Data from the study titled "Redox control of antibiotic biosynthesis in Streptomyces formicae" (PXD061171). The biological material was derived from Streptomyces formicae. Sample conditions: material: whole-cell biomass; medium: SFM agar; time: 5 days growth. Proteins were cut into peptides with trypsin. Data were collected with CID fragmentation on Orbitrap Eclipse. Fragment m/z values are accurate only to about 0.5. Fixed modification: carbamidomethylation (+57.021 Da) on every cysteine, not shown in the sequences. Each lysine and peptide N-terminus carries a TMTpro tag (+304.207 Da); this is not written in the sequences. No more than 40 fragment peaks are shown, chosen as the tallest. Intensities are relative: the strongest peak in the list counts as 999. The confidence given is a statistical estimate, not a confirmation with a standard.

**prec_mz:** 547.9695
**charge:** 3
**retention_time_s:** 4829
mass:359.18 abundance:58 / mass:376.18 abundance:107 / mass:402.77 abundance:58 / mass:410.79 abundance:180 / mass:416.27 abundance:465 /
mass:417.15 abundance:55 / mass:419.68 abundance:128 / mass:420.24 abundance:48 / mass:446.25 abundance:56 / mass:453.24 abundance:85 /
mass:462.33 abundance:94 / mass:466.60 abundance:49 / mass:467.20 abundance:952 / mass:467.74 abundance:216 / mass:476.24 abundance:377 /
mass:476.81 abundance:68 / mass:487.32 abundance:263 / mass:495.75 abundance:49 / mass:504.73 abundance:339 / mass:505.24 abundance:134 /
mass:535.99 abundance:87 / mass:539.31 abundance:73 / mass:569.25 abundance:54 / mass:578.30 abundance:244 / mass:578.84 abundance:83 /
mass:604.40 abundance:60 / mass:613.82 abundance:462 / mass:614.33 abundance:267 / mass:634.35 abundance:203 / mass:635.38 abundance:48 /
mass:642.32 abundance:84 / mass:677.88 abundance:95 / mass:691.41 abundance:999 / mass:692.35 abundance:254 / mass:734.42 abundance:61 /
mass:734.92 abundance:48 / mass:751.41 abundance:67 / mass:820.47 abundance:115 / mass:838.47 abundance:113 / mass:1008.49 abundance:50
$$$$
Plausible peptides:
* ELGM(ox)SLGFAGALR - 99%
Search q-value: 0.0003
From protein: O-methyltransferase (KY5_6672c, A0A291QIR9)
Residues: 18-30
Protein's organism: Streptomyces formicae
Measured neutral mass: 1640.887 Da
Stretches of unproven order: E1-G3, L12-R13
Labelled peaks: {"359.18": "y3", "376.18": "b4²⁺", "402.77": "y8²⁺", "416.27": "y4", "417.15": "y4 iso1", "446.25": "y9²⁺", "467.20": "b6-H2O²⁺", "476.24": "b6²⁺", "487.32": "y5", "495.75": "b7-H2O²⁺", "504.73": "b7²⁺", "539.31": "y11-H2O²⁺", "569.25": "b8-H2O²⁺", "578.30": "b8²⁺", "604.40": "b3", "613.82": "b9²⁺", "634.35": "y6", "635.38": "y6 iso1", "642.32": "b10²⁺", "677.88": "b11²⁺", "691.41": "y7", "692.35": "y7 iso1", "751.41": "b4", "820.47": "b5-H2O", "838.47": "b5", "1008.49": "b7"}